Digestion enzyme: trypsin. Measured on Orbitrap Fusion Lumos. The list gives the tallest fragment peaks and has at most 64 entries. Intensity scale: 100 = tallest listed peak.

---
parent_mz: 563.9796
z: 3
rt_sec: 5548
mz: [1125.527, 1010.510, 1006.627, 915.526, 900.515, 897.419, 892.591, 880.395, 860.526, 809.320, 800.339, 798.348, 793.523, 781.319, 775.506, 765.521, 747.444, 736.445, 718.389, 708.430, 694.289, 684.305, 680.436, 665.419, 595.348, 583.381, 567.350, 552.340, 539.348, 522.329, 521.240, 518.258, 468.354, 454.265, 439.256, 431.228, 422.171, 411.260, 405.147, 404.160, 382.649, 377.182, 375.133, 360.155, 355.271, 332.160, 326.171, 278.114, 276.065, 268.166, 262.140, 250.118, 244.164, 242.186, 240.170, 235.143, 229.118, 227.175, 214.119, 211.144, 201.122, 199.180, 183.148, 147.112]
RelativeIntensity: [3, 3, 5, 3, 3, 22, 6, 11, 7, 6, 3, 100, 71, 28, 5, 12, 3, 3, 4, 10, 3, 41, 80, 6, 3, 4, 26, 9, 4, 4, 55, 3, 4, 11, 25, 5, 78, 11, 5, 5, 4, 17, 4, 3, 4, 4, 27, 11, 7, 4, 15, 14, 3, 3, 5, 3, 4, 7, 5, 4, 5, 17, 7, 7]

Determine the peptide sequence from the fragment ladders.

The neutral mass of the precursor (m/z 563.9796, 3+) is 1688.917 Da.

For the y series, read from the C-terminus and start from water plus a proton (19.018):
y1 147.112: +128.094 = K
y2 262.140: +115.028 = D
y3 422.171: +160.031 = C(+57.02)
y4 521.240: +99.069 = V
y5 684.305: +163.065 = Y
y6 798.348: +114.043 = N
y7 897.419: +99.071 = V
y8 1010.510: +113.091 = L/I
y9 1125.527: +115.017 = D
Difference between MH+ and the last y ion: 564.40 = an unassigned stretch

b-ion ladder, read starting at the N-terminus, from a single proton (1.007):
b2 227.175: +226.168 = perhaps L/I + L/I
b3 355.271: +128.096 = K
b 680.436: +325.165 = an unassigned stretch
b 793.523: +113.087 = L/I
b 892.591: +99.068 = V
b 1006.627: +114.036 = N

Joining the ladders at b 355.271 and y 1125.527: 210.13 = possibly L/I + P

What the steps support is [gap 226.168]K[gap 210.13]DLVNYVC(cam)DK; they leave the rest open. Mass does not tell L from I, so L stands for either.

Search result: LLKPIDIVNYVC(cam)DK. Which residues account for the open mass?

Gap 226.168 -> LL (226.168)
Gap 210.13 -> PI (210.137)
The peptide's calculated mass is 1688.917 Da.

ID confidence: firm
Peak labels:
147.11 y1
183.15 int(PI-CO)
199.18 a2
201.12 int(ID-CO)
211.14 int(PI)
214.12 int(VN)
227.18 b2
229.12 int(ID)
242.19 int(LK)
250.12 int(NY-CO)
262.14 y2
276.07 int(C(cam)D)
278.11 int(NY)
326.17 int(PID)
355.27 b3
375.13 int(VC(cam)D)
377.18 int(VNY)
404.16 y3-H2O
405.15 y3-NH3
422.17 y3
439.26 int(PIDI)
454.27 int(KPID)
521.24 y4
680.44 b6
684.31 y5
765.52 a7
775.51 b7-H2O
781.32 y6-NH3
793.52 b7
798.35 y6
880.40 y7-NH3
892.59 b8
897.42 y7
1006.63 b9
1010.51 y8
1125.53 y9